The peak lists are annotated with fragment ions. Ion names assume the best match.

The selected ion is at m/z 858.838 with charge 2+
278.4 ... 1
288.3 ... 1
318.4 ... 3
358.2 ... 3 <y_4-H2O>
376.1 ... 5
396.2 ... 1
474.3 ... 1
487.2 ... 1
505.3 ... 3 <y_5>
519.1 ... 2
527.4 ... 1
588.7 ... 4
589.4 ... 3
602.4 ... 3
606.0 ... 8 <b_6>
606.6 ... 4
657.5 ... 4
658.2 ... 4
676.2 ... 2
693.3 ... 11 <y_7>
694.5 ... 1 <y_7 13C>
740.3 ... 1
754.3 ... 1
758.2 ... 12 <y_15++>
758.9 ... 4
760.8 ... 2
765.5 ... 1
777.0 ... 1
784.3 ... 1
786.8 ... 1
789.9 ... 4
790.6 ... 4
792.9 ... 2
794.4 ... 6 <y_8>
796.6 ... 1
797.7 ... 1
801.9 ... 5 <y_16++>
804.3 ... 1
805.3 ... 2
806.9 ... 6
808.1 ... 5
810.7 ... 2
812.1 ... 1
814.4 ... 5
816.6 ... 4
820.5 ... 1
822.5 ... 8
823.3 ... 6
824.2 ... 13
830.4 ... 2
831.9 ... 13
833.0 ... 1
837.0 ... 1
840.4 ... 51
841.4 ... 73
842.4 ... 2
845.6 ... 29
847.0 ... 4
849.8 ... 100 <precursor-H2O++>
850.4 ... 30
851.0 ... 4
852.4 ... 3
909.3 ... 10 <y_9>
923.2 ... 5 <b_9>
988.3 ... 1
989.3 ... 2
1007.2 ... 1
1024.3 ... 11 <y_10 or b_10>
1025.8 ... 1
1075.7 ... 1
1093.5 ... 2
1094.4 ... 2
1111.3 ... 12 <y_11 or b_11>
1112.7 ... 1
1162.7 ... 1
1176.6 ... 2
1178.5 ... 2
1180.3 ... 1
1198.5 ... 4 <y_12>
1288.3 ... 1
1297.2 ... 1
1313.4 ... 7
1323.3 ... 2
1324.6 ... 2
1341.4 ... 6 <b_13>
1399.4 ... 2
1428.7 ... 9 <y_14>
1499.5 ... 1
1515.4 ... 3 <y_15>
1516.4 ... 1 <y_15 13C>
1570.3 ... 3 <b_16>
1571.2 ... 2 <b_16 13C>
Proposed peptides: {"NSSDDSSDDTSTEGTAK": "near certain"}
Mods: none
Calculated monoisotopic mass: 1715.6606 Da
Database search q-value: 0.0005
Source protein: DUF3298 domain-containing protein (SAMN02745229_00956, A0A1M5W8V9)
Species: Butyrivibrio fibrisolvens
Residues the ladder does not order: S7-D8, S11-T12, G14-A16

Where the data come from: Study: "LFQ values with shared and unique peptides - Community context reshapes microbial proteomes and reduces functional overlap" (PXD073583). Conditions of this sample: medium: YCFA medium. Proteins were proteolysed with trypsin. Fragmentation | CID. Fragment tolerance: 0.5 m/z.